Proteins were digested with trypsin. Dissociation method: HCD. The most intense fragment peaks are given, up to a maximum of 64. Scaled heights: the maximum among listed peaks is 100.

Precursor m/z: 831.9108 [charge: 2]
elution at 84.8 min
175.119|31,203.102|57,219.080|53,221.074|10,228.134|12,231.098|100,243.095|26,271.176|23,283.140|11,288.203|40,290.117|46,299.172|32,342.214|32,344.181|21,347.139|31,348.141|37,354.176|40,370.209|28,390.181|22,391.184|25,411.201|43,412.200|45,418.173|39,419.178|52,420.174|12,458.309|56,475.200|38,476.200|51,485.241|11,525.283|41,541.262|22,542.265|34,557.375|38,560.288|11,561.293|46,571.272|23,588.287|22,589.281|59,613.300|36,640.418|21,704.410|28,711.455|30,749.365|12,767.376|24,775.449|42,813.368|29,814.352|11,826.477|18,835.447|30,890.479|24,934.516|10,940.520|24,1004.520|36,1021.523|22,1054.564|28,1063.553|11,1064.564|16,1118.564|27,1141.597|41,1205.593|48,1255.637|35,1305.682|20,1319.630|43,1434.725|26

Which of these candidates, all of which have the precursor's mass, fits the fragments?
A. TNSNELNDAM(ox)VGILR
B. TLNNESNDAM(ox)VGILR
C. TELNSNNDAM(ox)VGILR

Candidate C. Looking at matched b and y ions, we get 8 for A, 8 for B and 13 for C.

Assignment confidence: confident, 99%
Annotated peaks: b2 at 231.098; a2 at 203.102; y4 at 458.309; y11 at 1205.593; y12 at 1319.630; y7 at 775.449; y11-CH4SO at 1141.597; y2 at 288.203; y5 at 557.375; y9 at 1004.520; y12-CH4SO at 1255.637; y1 at 175.119; y7-CH4SO at 711.455; y10-CH4SO at 1054.564; y6 at 704.410; y10 at 1118.564; y8 at 890.479; y9-CH4SO at 940.520; y2-NH3 at 271.176; y6-CH4SO at 640.418; b3 at 344.181; y8-CH4SO at 826.477